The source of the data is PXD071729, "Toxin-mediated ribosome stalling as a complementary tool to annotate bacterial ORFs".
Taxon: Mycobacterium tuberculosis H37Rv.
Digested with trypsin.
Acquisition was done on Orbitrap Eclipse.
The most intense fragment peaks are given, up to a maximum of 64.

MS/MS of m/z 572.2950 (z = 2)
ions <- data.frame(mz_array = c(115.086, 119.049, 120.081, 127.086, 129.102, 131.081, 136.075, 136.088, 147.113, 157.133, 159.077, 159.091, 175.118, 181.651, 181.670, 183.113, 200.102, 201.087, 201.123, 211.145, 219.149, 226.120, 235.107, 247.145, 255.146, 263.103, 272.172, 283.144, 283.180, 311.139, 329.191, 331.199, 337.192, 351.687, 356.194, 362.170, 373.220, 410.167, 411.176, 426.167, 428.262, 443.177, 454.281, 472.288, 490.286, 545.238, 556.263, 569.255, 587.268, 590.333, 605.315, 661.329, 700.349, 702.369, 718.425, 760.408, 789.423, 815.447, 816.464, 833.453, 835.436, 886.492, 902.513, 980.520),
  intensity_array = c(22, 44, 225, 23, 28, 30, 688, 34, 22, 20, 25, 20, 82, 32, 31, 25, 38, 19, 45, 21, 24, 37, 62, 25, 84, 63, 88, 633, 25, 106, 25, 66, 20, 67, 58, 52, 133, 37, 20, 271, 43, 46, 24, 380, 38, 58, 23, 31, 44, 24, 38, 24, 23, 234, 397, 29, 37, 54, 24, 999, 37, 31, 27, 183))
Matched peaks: 120.081 is immonium F, 136.075 is immonium Y, 175.118 is y(1), 183.113 is int VT-H2O, 201.123 is int VT, 219.149 is int FV-CO, 235.107 is int FD-CO, 247.145 is int FV, 255.146 is y(2)-NH3, 263.103 is int FD, 272.172 is y(2), 283.144 is a(2), 311.139 is b(2), 356.194 is y(3)-NH3, 362.170 is int DFV, 373.220 is y(3), 426.167 is b(3), 454.281 is y(4)-H2O, 472.288 is y(4), 718.425 is y(6), 815.447 is y(7)-H2O, 833.453 is y(7), 980.520 is y(8)
Best match: YFDFVVTPR (99%)
Mods: none | Bond coverage: 7 of 8 | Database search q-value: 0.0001 | Taxon: Mycobacterium tuberculosis | Observed mass: 1142.575 Da